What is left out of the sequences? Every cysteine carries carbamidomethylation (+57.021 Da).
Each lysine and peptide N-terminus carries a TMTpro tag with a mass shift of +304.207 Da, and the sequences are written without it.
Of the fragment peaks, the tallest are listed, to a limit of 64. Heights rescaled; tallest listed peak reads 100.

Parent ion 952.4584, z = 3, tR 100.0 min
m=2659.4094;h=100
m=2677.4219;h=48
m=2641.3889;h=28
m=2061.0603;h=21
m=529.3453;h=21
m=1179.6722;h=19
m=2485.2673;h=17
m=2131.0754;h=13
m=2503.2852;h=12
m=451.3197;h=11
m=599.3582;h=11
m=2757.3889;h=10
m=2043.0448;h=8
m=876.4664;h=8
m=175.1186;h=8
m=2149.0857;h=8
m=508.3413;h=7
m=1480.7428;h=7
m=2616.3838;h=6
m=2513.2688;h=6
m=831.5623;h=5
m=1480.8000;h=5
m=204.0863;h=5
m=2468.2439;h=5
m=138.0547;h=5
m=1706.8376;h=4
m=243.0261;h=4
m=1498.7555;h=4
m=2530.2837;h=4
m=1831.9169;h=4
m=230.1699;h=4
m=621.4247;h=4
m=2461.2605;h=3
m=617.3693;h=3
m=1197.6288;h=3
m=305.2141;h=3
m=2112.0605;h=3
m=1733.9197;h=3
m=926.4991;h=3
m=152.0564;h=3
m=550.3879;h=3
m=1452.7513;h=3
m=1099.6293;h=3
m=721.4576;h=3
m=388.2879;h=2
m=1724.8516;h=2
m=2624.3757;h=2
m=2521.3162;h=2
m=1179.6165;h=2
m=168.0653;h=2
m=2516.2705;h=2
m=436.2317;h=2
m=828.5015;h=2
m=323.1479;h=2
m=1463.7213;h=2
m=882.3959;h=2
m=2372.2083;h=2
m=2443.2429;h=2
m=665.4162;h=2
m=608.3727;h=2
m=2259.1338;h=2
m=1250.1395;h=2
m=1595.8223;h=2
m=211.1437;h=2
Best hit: S(ph)RS(ph)PPDRDATEPEPLVDQLIR (0.60) / SRS(ph)PPDRDAT(ph)EPEPLVDQLIR (0.20) / S(ph)RSPPDRDAT(ph)EPEPLVDQLIR (0.10)
Localization is not certain.
From protein: F-box/WD repeat-containing protein 8 (Fbxw8, Q8BIA4); Taxon: Mus musculus
Peak labels (best match):
175.1186,y1
305.2141,tag ion
529.3453,y4
876.4664,y15²⁺
1179.6722,y10
1480.8000,y13
1595.8223,y14
1733.9197,y15-H2O
2043.0448,y18-H2O
2061.0603,y18

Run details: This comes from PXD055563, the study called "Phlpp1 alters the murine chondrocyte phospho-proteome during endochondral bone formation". The biological material was derived from Mus musculus. Sample details: material: chondrocytes; extract: phosphopeptide enriched (Fe-NTA); fraction: 06. Cleaved with trypsin. MS used: Orbitrap Fusion Lumos.